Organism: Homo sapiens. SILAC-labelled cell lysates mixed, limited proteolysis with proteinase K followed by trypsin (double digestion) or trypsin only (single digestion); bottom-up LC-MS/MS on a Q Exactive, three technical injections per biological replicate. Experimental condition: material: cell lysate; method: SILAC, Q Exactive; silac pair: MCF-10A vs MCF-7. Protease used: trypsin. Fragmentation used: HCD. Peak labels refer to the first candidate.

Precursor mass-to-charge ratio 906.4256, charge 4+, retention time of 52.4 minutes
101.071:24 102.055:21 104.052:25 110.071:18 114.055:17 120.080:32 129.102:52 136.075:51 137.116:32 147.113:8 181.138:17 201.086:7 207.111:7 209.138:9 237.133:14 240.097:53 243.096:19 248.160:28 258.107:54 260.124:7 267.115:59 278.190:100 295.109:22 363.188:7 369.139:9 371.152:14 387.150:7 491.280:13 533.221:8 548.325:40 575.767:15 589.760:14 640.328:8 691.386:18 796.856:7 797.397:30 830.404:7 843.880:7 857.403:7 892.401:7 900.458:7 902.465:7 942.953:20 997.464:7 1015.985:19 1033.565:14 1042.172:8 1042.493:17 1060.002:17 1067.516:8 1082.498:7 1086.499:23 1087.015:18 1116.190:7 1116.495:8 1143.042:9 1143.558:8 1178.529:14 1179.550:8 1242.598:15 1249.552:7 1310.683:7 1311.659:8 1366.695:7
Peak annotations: y1 = 147.11, y2 = 248.16, y3 = 363.19, y4 = 491.28, y6 = 691.39, y9 = 1033.57, y11 = 1310.68, y17 2+ = 1015.99, b2 = 295.11, b8 2+ = 533.22, b9 = 1178.53, b9 2+ = 589.76, b10 = 1249.55, b13 2+ = 796.86, y1-H2O = 129.10, a2 = 267.12, imm(Q) = 101.07, imm(E) = 102.06, imm(M) = 104.05, imm(F) = 120.08, imm(Y) = 136.08
Putative IDs: {"MYEQQRDNLAQQSFNMEQANYTIQSLKDTK": "90%"}
PTMs: none | Formula: C153H240N44O54S2 | Calculated monoisotopic mass: 3621.6828 Da | Precursor error: -2.6 ppm | Intensity explained: 39% | Protein's organism: Homo sapiens | Order not shown by the fragments: M1-Y2, E3-N8, Q11-S13, F14-A19, N20-Y21, T22-Q24, S25-L26